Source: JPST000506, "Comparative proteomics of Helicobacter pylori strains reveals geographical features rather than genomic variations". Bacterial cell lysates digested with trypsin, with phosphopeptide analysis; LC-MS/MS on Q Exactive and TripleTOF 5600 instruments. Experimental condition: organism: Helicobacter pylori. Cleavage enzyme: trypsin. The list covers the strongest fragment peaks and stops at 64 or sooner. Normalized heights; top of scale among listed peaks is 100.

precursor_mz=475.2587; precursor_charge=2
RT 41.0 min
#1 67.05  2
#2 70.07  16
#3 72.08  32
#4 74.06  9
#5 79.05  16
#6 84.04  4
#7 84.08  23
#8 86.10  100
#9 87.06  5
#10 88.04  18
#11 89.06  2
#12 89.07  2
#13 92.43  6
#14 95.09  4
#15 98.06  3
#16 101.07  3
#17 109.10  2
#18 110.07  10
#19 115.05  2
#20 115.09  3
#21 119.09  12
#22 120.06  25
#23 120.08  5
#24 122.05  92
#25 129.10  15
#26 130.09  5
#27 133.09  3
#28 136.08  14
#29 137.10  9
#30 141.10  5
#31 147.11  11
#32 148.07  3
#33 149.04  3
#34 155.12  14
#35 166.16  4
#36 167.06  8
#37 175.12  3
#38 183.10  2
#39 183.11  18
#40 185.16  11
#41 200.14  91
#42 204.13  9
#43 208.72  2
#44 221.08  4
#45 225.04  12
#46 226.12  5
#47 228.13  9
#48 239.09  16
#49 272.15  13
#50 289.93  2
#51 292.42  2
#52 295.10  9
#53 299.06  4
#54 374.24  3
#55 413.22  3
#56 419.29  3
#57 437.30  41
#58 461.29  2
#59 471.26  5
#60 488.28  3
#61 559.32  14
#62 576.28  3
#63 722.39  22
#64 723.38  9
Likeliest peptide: NIYANNLK [almost certain, 98%]
Mods: none | Monoisotopic mass: 948.5029 Da | Matched intensity: 40% | Bonds covered: 5 of 7 | Precursor neutral mass: 948.503 Da
Identified fragments:
Imm-K-NH3 84.08
Imm-L/I 86.10
a1 87.06
y1-H2O 129.10
y1-NH3 130.09
Imm-Y 136.08
y1 147.11
a2 200.14
b2 228.13
y3 374.24
internal ANNL 413.22
y4-NH3 471.26
y4 488.28
y5 559.32
b5 576.28
y6 722.39